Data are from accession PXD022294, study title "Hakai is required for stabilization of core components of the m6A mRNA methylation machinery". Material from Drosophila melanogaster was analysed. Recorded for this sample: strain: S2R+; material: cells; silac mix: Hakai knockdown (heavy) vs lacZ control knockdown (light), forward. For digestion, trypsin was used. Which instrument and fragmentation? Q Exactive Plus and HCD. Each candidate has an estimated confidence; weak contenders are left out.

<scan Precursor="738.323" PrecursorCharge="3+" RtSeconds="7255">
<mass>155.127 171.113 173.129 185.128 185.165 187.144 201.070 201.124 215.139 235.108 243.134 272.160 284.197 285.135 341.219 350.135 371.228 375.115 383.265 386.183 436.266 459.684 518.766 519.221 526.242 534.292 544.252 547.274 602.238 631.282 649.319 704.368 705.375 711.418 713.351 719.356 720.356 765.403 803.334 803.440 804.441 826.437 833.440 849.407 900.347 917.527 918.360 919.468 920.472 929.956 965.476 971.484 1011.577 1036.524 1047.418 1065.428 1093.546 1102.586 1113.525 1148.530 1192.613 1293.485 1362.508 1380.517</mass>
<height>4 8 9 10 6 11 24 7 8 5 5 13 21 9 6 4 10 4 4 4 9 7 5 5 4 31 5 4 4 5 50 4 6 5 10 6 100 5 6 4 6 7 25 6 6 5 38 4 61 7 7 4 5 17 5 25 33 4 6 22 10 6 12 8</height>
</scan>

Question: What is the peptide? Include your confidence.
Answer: FHTSASGDDFC[+125.0477]SLADYVSR[+10.0083] (prob. 99%)

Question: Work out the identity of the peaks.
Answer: 720.356 [y6], 920.472 [y8], 649.319 [y5], 918.360 [b9], 534.292 [y4], 1065.428 [b10], 833.440 [y7], 1148.530 [y9], 272.160 [y2], 1362.508 [b12-H2O], 371.228 [y3], 185.128 [y1], 173.129 [internal-SL-CO], 285.135 [b2], 1380.517 [b12], 459.684 [b9^2], 201.124 [internal-SL], 900.347 [b9-H2O], 1293.485 [b11], 803.334 [b8], 544.252 [b5], 1047.418 [b10-H2O], 631.282 [b6], 386.183 [b3], 375.115 [internal-SGDD], 350.135 [internal-ADY], 526.242 [b5-H2O]

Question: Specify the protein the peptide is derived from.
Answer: Heat shock protein 83 (Hsp83, P02828), residues 450 to 468.

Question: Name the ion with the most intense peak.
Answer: m/z 720.356 is y6: the last 6 residues (ADYVSR), charge 1+.